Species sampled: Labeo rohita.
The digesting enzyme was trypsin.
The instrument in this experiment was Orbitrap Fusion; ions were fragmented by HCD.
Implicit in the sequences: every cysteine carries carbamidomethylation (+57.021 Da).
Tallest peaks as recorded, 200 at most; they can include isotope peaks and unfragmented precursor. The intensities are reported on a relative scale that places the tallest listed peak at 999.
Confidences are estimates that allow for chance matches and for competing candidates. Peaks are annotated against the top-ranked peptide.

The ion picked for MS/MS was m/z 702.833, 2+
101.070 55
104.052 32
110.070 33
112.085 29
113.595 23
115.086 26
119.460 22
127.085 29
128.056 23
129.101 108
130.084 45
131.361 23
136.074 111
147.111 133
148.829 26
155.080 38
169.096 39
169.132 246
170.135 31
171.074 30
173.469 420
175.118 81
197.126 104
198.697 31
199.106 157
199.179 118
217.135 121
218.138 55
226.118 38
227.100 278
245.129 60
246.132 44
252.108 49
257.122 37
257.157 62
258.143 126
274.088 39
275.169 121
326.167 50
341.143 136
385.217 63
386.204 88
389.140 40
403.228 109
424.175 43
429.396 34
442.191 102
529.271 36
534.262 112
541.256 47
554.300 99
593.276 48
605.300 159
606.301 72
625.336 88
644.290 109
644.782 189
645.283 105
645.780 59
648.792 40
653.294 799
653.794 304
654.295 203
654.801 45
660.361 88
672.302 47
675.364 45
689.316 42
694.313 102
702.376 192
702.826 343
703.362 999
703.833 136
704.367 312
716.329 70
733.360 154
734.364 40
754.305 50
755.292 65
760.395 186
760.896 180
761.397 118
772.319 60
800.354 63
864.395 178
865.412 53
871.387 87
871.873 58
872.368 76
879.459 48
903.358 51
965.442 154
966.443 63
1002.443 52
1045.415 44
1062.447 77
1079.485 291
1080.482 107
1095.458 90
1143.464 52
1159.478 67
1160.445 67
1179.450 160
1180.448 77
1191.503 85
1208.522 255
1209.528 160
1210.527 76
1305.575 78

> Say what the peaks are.
147.111,y1 +K
275.169,y2 +Q
403.228,y3 +Q
534.262,y4 +M
605.300,y5 +A
733.360,y6 +Q
864.395,y7 +M
965.442,y8 +T
1079.485,y9 +N
1208.522,y10 +E
1305.575,y11 +P
653.294,y11 2+
197.126,b2 +VP
326.167,b3 +E
541.256,b5 +NT
672.302,b6 +M
800.354,b7 +Q
871.387,b8 +A
129.101,y1-H2O
130.084,y1-NH3
257.157,y2-H2O
258.143,y2-NH3
385.217,y3-H2O
386.204,y3-NH3
716.329,y6-NH3
1062.447,y9-NH3
1191.503,y10-NH3
644.290,y11-H2O 2+
644.782,y11-NH3 2+
169.132,a2
694.313,precursor-NH3 2+
702.826,precursor 2+
199.106,int. PE-CO
227.100,int. PE
257.122,int. QQ
341.143,int. PEN
442.191,int. PENT
101.070,immonium Q
104.052,immonium M
170.135,a2 isotope
606.301,y5 isotope
645.283,y11-NH3 2+ isotope
645.780,y11-NH3 2+ 2nd isotope
653.794,y11 2+ isotope
654.295,y11 2+ 2nd isotope
654.801,y11 2+ 3rd isotope
734.364,y6 isotope
966.443,y8 isotope
1080.482,y9 isotope
1209.528,y10 isotope
1210.527,y10 2nd isotope

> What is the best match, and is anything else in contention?
VPENTMQAMQQK
Estimated confidence: confident

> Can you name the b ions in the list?
b2, b3, b5, b6, b7 and b8.

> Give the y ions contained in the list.
y1, y2, y3, y4, y5, y6, y7, y8, y9, y10 and y11.

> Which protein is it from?
Alpha-actinin-1 (H4Q32_009431, A0ABQ8M520), residues 371 to 382.

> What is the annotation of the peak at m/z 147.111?
The ion observed at m/z 147.111 is y1. It represents the last residue (K), charge 1+.